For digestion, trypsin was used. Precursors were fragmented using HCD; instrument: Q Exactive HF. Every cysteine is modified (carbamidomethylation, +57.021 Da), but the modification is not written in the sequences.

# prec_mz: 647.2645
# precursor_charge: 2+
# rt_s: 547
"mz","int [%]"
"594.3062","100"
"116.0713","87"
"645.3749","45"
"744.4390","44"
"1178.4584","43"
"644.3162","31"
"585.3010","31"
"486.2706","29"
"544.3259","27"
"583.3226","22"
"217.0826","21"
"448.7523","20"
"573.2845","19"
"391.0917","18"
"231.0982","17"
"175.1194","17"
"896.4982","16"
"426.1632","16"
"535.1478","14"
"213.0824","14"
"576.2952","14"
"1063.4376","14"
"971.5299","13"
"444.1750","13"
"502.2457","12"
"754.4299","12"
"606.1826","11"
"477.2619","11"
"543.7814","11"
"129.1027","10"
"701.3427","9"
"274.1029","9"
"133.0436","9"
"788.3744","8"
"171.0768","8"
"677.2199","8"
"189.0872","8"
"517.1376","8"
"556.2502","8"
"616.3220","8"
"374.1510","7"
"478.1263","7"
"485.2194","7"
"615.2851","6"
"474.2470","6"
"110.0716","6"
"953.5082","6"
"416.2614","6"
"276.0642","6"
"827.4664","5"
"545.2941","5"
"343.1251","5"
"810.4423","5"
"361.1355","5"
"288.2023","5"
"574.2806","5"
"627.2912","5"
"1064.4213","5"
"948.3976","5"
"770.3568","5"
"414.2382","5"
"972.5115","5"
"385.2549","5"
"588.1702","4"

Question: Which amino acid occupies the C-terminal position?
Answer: P = proline.

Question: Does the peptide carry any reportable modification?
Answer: No, there is none to report.

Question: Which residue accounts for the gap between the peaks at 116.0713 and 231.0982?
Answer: The spacing of 115.0269 matches aspartate (D), whose residue mass is 115.0269.

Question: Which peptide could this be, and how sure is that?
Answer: KCNVAAGSCDDP
How sure: 0.99
Alternative assignments: none close

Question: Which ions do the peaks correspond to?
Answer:
116.0713,y1
133.0436,imm(C(cam))
231.0982,y2
374.1510,int(CNV)
391.0917,int(CDD)
474.2470,a4
478.1263,int(SCDD)
485.2194,b4-NH3
502.2457,b4
556.2502,b5-NH3
573.2845,b5
616.3220,a6
627.2912,b6-NH3
644.3162,b6
701.3427,b7
770.3568,b8-H2O
788.3744,b8
948.3976,b9
1063.4376,b10
1178.4584,b11